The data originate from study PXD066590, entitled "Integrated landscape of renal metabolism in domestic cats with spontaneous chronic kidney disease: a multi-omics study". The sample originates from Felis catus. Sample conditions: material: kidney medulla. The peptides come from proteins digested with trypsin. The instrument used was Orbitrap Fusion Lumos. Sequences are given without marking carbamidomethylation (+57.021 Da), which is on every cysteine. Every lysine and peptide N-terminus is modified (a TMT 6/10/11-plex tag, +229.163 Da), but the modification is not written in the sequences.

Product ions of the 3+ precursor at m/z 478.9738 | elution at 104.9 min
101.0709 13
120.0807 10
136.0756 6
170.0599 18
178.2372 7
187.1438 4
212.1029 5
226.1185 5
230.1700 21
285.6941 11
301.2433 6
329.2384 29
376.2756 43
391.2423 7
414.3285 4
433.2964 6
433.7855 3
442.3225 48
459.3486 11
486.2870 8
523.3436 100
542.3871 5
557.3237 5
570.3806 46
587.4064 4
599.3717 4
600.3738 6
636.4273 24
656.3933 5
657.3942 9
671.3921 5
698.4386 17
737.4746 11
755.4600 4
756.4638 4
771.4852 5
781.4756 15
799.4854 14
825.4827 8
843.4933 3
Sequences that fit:
- VIQQTLFK: 99%
Elemental formula: C62[13C]8H117N13[15N]2O16; Calculated mass: 1433.9012 Da; Mass error: -1.1 ppm; Intensity explained: 73%; Bond coverage: 7 of 7; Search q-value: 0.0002; From protein: medium-chain acyl-CoA ligase (ACSM1, A0ABI7Z394); Residues: 301-308; Species: Felis catus; Neutral mass: 1433.900 Da; Order not fixed by the main ion series: none
Interpreted peaks:
101.0709 13 imm(Q)
120.0807 10 imm(F)
136.0756 6 unknown
170.0599 18 unknown
178.2372 7 unknown
187.1438 4 unknown
212.1029 5 unknown
226.1185 5 unknown
230.1700 21 tag ion
285.6941 11 unknown
301.2433 6 a1+
329.2384 29 b1+
376.2756 43 y1+
391.2423 7 unknown
414.3285 4 a2+
433.2964 6 unknown
433.7855 3 unknown
442.3225 48 b2+
459.3486 11 unknown
486.2870 8 unknown
523.3436 100 y2+
542.3871 5 a3+
557.3237 5 unknown
570.3806 46 b3+
587.4064 4 unknown
599.3717 4 unknown
600.3738 6 unknown
636.4273 24 y3+
656.3933 5 unknown
657.3942 9 unknown
671.3921 5 unknown
698.4386 17 b4+
737.4746 11 y4+
755.4600 4 unknown
756.4638 4 unknown
771.4852 5 unknown
781.4756 15 b5-H2O+
799.4854 14 b5+
825.4827 8 unknown
843.4933 3 unknown